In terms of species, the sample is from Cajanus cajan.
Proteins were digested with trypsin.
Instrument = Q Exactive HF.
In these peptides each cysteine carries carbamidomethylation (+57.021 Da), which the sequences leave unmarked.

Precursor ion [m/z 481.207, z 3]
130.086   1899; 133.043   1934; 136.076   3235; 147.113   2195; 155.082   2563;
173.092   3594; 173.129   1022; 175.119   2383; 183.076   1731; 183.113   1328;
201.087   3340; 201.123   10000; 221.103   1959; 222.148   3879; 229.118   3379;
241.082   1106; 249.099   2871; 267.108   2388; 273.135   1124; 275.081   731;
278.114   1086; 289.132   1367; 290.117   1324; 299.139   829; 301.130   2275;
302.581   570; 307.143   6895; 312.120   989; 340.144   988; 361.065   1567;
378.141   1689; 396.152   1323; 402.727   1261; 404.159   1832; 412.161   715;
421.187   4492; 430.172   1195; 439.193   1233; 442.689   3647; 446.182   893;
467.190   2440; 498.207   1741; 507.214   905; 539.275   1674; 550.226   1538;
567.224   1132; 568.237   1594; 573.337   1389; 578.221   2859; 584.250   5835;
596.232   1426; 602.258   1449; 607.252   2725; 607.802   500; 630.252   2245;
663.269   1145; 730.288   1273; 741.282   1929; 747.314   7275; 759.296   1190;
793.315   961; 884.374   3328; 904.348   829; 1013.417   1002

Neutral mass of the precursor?
Neutral mass = 3 × (m/z − 1.00728) = 1440.599 Da.

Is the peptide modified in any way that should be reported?
No, there is none to report.

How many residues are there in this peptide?
Its length is 11 residues.

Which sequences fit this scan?
VEAEEHYYNCK
Confidence in the match: 99%
Close rivals: none

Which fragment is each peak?
201.123,a2
747.314,y5
307.143,y2
584.250,y4
421.187,y3
442.689,y6^2
173.092,internal EA-CO
229.118,b2
201.087,internal EA
884.374,y6
136.076,Imm-Y
249.099,internal EH-H2O
607.252,y9^2
467.190,internal AEEH
267.108,internal EH
301.130,internal HY
147.113,y1
133.043,Imm-C(cam)
130.086,y1-NH3
404.159,y3-NH3
498.207,y7-H2O^2
183.076,internal EA-H2O
378.141,internal EEH-H2O
568.237,b9^2
289.132,y2-H2O
290.117,y2-NH3
396.152,internal EEH
730.288,y5-NH3
430.172,internal EHY
567.224,y4-NH3
273.135,internal HY-CO
278.114,internal YN
1013.417,y7
507.214,y7^2
275.081,internal NC
412.161,internal EHY-H2O